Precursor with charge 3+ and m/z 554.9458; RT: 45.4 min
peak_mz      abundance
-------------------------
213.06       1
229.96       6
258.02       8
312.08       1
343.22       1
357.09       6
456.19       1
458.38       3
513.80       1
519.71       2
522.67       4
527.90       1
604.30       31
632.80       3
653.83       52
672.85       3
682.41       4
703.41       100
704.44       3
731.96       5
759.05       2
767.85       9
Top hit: (+57.02)-AEVVYEWTREPAR
Match confidence: likely
Next best: AE(+57.02)VVYEWTREPAR (unlikely)
Species: Mus musculus
Measured neutral mass: 1661.816 Da
Peak assignments for the first candidate:
m/z 229.96: a2
m/z 258.02: b2
m/z 357.09: b3
m/z 456.19: b4
m/z 458.38: y7++
m/z 522.67: y8++
m/z 604.30: y9++
m/z 653.83: y10++
m/z 703.41: y11++
m/z 759.05: y12-H2O++
m/z 767.85: y12++

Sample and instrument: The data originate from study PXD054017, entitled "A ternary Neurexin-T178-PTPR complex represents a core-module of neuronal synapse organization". The study's record names Mus musculus and Rattus norvegicus. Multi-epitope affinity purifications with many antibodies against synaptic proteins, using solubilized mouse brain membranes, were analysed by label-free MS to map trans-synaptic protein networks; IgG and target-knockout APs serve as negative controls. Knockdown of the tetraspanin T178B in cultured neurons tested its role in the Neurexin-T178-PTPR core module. Enzyme used for proteolysis: trypsin. Fragment m/z values are accurate only to about 0.5.